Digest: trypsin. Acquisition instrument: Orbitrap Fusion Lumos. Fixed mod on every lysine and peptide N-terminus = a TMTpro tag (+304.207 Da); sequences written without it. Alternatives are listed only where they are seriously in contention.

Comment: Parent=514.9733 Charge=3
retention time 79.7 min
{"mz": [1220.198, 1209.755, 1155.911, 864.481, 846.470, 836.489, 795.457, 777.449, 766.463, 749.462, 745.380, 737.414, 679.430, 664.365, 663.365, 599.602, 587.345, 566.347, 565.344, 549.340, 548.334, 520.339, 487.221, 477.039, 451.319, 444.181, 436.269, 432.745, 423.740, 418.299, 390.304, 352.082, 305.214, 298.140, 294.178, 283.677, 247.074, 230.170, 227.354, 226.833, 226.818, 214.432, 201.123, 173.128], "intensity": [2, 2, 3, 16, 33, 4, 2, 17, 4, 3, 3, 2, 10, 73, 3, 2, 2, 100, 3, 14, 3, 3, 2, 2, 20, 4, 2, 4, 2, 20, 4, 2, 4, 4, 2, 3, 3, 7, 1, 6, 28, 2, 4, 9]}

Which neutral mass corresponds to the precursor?
The neutral mass is 1541.898 Da, from (m/z − 1.00728) × 3.

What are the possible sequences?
{"LMDLSIN(deam)K": "99%"}

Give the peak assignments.
173.128 is int(LS-28) | 201.123 is int(LS) | 247.074 is int(MD) | 283.677 is y2^2 | 305.214 is cleaved tag | 390.304 is a1 | 418.299 is b1 | 451.319 is y1 | 548.334 is y2-18 | 549.340 is b2 | 566.347 is y2 | 664.365 is b3 | 679.430 is y3 | 766.463 is y4 | 777.449 is b4 | 836.489 is a5 | 846.470 is b5-18 | 864.481 is b5